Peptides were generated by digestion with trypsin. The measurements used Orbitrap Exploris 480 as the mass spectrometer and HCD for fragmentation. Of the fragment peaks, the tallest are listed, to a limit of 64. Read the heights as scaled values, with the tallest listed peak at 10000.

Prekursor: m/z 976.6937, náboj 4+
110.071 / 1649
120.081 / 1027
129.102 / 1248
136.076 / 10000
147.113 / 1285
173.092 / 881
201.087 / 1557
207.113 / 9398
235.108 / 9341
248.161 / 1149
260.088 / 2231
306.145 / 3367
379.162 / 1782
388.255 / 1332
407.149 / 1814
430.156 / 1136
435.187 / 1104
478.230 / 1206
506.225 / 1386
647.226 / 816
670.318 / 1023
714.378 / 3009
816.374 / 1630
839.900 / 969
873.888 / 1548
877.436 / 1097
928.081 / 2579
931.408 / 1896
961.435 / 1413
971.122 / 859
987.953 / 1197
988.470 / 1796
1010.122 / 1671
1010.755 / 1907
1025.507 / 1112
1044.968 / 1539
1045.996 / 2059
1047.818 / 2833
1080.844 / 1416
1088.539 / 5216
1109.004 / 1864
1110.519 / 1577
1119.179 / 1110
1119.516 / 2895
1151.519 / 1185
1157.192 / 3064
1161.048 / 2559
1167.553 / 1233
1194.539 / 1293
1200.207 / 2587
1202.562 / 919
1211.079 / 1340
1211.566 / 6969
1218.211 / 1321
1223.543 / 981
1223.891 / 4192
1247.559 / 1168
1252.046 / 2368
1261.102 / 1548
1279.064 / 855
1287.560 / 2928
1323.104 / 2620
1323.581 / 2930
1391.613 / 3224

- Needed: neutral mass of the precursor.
  3902.746 Da, where the mass equals 4 times (m/z − 1.00728).

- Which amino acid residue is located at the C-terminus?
  Residue: lysine (K).

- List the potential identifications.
  YAAENDVLFVHAAGNDGANLDDYENHPNYPNDQIK
ID confidence: secure

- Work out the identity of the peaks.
  110.07  imm(H)
120.08  imm(F)
129.10  y(1)-H2O
136.08  imm(Y)
147.11  y(1)
173.09  int AE-CO
201.09  int AE
207.11  a(2)
235.11  b(2)
306.15  b(3)
388.26  y(3)
430.16  int AEND
435.19  b(4)
647.23  b(6)-NH3
670.32  y(11)++
714.38  y(6)
816.37  y(13)++
873.89  y(14)++
877.44  y(7)
928.08  y(25)+++
931.41  y(15)++
987.95  y(16)++
1010.12  y(27)+++
1044.97  y(17)++
1047.82  y(28)+++
1080.84  y(29)+++
1088.54  y(9)
1109.00  y(19)++
1119.18  y(30)+++
1119.52  y(30)+++ isotope
1157.19  y(31)+++
1200.21  y(32)+++
1223.54  y(21)++
1223.89  y(33)+++
1247.56  y(34)+++
1252.05  y(22)++
1279.06  y(23)-NH3++
1287.56  y(23)++
1391.61  y(25)++

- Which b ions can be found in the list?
  b2, b3 and b4.